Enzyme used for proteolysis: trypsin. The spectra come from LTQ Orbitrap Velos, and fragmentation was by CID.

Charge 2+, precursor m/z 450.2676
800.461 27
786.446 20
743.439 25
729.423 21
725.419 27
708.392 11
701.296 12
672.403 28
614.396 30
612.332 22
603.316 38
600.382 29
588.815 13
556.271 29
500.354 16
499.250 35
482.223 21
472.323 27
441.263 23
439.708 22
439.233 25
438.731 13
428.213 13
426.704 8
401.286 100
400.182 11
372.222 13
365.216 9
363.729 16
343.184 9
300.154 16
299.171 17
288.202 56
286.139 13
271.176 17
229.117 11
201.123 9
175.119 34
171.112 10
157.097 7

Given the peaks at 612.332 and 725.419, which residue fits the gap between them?
gap=113.087; residue=leucine or isoleucine (L/I); residue mass=113.084

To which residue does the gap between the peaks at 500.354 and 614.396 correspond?
Between the peaks lies a gap of 114.042, matching asparagine (N), for which the residue mass is 114.043.

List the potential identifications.
VGENVLIR
Match confidence: 0.99

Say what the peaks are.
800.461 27 y7
786.446 20 none
743.439 25 y6
729.423 21 none
725.419 27 b7
708.392 11 b7-NH3
701.296 12 none
672.403 28 none
614.396 30 y5
612.332 22 b6
603.316 38 none
600.382 29 none
588.815 13 none
556.271 29 none
500.354 16 y4
499.250 35 b5
482.223 21 b5-NH3
472.323 27 none
441.263 23 precursor-H2O^2+
439.708 22 none
439.233 25 none
438.731 13 none
428.213 13 none
426.704 8 none
401.286 100 y3
400.182 11 b4
372.222 13 y6^2+
365.216 9 none
363.729 16 none
343.184 9 none
300.154 16 none
299.171 17 none
288.202 56 y2
286.139 13 b3
271.176 17 y2-NH3
229.117 11 none
201.123 9 none
175.119 34 y1
171.112 10 none
157.097 7 b2

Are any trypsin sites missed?
Missed cleavages: none.

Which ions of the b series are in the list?
b2, b3, b4, b5, b6 and b7.

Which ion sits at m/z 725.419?
That's b7 at m/z 725.419, in other words the first 7 residues (VGENVLI), charge 1+.